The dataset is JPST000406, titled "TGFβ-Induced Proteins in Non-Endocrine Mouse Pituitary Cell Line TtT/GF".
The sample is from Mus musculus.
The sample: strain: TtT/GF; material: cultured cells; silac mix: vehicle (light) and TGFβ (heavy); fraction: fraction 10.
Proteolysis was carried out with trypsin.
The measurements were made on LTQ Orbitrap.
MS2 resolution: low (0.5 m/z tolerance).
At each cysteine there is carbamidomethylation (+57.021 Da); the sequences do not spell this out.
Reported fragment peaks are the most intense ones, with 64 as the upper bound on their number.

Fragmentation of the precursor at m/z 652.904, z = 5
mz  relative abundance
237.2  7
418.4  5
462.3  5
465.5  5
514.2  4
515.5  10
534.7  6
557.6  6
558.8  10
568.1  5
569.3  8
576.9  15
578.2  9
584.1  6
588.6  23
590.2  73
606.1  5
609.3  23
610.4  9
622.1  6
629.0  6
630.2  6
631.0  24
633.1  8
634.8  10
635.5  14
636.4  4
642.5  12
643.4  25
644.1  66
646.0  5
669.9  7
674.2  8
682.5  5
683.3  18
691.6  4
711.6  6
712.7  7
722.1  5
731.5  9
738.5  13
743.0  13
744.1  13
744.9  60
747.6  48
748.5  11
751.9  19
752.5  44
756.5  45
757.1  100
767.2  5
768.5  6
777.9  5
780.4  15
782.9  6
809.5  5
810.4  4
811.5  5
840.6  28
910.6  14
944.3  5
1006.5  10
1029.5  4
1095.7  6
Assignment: VHHGTPLSEAPHDDAHGNFQYDHEAFLGR[Label:13C(6)]
Certainty: 0.99
Modified residues: a heavy SILAC label on R29
Matched intensity: 33%
Protein match: Reticulocalbin-3 (Rcn3, Q8BH97)
Species: Mus musculus
Precursor neutral mass: 3259.484 Da
Annotated peaks:
590.2 y15+++
744.9 y19+++
747.6 b14++
840.6 y22+++ or y14-NH3++
751.9 y12++
780.4 y13++
910.6 y24+++
738.5 b14-H2O++
515.5 b10++
674.2 b19+++
569.3 y5+
237.2 b2+
782.9 b15++
418.4 y7++
1029.5 b10+
514.2 b5-H2O+